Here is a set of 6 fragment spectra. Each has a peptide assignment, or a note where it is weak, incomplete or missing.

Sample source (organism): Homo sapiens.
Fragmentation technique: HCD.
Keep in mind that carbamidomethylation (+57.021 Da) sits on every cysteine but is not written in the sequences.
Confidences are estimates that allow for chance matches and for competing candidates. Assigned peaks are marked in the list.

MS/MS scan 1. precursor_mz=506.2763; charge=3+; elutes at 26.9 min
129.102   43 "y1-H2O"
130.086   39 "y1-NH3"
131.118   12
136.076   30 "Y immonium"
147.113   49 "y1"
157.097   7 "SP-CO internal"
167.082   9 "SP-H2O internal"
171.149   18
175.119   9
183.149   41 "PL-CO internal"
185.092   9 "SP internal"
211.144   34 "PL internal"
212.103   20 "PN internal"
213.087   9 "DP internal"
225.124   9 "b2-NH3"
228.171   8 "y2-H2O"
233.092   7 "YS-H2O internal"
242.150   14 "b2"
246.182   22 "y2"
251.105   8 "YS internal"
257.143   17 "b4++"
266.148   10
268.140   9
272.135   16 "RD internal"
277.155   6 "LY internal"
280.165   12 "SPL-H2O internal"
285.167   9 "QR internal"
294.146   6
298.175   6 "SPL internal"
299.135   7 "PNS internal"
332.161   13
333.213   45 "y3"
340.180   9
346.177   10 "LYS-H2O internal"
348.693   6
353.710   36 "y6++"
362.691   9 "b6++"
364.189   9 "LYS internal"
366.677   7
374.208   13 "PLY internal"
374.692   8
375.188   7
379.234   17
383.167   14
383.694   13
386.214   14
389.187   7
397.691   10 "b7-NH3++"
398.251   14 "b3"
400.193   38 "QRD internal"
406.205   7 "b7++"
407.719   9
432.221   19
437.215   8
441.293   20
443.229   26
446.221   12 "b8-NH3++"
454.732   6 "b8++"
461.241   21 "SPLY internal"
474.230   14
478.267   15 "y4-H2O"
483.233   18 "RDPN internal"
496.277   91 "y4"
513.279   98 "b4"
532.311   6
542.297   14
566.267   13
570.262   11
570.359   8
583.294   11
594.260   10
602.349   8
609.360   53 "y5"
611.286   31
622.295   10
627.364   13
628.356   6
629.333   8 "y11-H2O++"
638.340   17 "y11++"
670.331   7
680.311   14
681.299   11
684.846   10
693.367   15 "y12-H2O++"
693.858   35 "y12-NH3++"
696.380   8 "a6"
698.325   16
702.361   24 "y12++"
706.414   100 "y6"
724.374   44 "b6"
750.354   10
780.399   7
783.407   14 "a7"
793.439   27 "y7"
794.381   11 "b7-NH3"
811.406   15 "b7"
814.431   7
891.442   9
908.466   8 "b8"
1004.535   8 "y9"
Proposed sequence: LQRDPNSPLYSVK (0.99)

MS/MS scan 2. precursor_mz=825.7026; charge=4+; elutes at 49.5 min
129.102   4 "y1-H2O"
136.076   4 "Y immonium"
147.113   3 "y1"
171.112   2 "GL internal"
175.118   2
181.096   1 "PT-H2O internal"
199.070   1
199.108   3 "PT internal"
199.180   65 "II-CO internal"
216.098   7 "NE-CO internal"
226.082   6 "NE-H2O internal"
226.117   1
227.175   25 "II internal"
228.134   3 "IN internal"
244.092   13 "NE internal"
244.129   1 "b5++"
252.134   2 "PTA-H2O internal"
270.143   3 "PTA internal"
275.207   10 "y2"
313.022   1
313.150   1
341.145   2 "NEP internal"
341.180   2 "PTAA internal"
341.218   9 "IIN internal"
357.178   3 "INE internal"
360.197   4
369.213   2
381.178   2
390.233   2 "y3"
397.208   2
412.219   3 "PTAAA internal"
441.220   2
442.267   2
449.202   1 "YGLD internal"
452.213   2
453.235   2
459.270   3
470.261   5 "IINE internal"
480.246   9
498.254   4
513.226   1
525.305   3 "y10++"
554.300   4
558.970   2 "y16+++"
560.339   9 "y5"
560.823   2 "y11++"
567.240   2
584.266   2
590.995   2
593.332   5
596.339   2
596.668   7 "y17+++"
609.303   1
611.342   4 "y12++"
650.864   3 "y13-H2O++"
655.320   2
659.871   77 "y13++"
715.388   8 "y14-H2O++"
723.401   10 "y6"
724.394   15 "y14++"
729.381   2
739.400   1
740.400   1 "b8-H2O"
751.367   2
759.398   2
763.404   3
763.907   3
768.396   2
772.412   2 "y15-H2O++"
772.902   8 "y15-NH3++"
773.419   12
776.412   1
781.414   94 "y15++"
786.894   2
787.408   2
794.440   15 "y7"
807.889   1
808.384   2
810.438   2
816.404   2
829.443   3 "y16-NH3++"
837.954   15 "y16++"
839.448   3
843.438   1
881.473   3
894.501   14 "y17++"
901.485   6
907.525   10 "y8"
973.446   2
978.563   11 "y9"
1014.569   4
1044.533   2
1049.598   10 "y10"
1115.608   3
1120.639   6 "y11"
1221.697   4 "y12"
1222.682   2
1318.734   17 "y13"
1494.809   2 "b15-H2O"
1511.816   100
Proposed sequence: ATKDAGTITGLN(+0.98)VLRIINEPTAAAIAYGLDKK (0.60); ATKDAGTITGLNVLRIINEPTAAAIAYGLDKK with an M+1 precursor (0.25); another sequence or form (0.15)
Either deamidation, or the instrument picked a heavier isotope.

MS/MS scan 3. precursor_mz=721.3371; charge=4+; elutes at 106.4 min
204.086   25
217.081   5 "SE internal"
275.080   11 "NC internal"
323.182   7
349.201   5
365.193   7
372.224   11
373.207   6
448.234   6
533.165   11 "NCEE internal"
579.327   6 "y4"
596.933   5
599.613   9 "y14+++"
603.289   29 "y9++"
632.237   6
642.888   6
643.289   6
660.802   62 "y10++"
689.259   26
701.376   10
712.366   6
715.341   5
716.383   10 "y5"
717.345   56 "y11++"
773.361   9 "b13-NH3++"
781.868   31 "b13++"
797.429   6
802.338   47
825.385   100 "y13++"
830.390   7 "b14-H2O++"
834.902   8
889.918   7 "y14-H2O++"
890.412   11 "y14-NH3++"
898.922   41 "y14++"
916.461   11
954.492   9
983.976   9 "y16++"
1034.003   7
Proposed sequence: (+43.01)-LKNCEEVGLFSELDCSLEHEFRK (0.90)

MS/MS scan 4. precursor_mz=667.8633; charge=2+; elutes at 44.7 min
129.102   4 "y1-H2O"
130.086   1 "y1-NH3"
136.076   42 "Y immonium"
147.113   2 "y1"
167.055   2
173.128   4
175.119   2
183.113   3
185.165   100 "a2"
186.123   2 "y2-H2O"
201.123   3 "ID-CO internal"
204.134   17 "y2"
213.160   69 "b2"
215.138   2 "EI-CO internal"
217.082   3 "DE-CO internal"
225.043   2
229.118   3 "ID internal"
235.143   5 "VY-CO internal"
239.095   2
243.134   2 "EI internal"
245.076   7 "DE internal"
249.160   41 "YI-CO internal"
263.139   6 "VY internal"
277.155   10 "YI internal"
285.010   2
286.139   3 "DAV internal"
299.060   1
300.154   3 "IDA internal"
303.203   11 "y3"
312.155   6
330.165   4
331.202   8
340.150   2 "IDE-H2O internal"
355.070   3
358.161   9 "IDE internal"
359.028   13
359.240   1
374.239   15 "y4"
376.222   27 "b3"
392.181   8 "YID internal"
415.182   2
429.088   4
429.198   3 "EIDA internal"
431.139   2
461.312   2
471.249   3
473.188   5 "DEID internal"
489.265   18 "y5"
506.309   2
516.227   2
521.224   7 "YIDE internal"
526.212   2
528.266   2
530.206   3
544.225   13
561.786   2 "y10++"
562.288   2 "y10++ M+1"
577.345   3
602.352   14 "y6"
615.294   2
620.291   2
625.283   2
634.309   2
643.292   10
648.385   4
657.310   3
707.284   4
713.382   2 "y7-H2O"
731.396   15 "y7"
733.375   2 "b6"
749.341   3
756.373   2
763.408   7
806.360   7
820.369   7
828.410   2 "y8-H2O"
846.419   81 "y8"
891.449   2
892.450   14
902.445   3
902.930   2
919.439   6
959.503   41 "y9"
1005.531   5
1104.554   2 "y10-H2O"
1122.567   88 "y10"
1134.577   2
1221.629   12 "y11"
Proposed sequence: IVYIDEIDAVGK (0.99)

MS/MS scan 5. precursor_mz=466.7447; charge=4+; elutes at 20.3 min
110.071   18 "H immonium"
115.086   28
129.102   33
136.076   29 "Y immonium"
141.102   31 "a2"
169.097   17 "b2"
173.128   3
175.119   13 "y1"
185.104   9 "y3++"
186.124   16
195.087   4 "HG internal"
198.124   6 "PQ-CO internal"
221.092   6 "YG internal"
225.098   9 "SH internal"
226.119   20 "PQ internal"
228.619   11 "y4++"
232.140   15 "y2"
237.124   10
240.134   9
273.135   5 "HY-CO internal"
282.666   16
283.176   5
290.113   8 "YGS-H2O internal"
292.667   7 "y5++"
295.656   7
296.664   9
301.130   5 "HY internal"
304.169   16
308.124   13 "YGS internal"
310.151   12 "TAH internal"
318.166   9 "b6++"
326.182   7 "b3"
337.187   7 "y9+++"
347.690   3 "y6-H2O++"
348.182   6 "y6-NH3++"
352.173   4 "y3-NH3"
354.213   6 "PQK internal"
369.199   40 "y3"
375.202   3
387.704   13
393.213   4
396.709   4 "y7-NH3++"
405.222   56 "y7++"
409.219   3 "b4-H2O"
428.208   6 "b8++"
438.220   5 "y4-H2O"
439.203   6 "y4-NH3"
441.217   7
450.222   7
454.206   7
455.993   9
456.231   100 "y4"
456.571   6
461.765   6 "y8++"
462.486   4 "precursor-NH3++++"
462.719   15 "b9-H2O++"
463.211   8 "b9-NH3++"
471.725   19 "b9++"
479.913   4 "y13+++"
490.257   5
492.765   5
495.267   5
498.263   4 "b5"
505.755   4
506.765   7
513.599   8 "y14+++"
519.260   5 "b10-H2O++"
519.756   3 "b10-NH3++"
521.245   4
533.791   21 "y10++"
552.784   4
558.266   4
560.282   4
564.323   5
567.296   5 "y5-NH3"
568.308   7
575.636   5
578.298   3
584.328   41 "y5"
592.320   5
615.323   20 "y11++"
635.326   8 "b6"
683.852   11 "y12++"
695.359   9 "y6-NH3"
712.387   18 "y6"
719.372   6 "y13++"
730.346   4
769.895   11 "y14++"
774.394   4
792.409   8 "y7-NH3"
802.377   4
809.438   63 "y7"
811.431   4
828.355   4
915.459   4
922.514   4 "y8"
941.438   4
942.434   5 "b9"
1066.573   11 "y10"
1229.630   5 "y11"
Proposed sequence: PAR(+0.98)TAHYGSLPQKSHGR (0.99)

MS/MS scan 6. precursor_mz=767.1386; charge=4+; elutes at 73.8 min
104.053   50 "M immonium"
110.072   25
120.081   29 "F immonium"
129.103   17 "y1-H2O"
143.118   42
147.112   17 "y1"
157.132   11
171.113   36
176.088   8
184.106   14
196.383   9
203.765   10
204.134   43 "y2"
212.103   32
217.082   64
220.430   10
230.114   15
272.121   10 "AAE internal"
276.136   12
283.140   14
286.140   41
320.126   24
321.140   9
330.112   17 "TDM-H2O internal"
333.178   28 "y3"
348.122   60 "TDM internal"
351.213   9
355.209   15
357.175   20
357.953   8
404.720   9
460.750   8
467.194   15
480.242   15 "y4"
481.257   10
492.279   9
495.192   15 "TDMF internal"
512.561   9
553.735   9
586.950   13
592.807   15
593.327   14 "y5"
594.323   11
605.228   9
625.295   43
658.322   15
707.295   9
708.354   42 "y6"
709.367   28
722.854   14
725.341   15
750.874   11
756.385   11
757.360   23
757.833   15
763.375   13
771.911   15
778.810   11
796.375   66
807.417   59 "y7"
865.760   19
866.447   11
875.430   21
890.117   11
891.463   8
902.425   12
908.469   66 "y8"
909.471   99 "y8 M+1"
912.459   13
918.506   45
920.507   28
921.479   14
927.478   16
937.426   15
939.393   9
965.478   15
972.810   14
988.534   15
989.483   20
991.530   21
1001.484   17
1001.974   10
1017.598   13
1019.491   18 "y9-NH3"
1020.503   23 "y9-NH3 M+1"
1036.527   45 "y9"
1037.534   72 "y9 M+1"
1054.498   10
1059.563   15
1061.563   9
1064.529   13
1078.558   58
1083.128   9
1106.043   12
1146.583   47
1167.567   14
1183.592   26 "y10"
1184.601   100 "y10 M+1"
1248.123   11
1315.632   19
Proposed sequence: AQFLKAAEDYGVIKTDMFQTVDLFEGK with an M+1 precursor (0.85); another sequence or form (0.15)